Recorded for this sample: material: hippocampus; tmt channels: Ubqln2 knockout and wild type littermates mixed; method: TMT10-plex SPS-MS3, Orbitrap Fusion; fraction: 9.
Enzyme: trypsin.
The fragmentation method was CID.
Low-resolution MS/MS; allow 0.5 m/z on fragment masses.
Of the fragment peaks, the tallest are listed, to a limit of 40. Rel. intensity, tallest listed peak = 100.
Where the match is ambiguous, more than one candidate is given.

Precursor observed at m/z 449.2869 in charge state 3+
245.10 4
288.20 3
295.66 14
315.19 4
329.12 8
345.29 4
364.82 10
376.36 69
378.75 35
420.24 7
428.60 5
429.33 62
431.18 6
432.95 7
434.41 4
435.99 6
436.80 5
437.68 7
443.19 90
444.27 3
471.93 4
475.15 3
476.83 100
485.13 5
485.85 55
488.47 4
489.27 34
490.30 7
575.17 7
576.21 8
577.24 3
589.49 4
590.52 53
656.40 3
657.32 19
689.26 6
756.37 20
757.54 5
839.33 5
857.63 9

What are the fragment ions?
376.36 y1, 489.27 y2, 590.52 y3, 295.66 y3++, 345.29 y4++, 657.32 b4, 329.12 b4++, 756.37 b5, 378.75 b5++, 857.63 b6, 429.33 b6++, 485.85 b7++, 476.83 b7-H2O++, 443.19 precursor-H2O+++, 490.30 y2 M+1, 757.54 b5 M+1

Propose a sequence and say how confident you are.
(tmt)-AIQDVTIK(tmt), 0.98

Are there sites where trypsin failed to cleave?
The peptide contains none.

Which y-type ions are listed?
y1, y2, y3 and y4.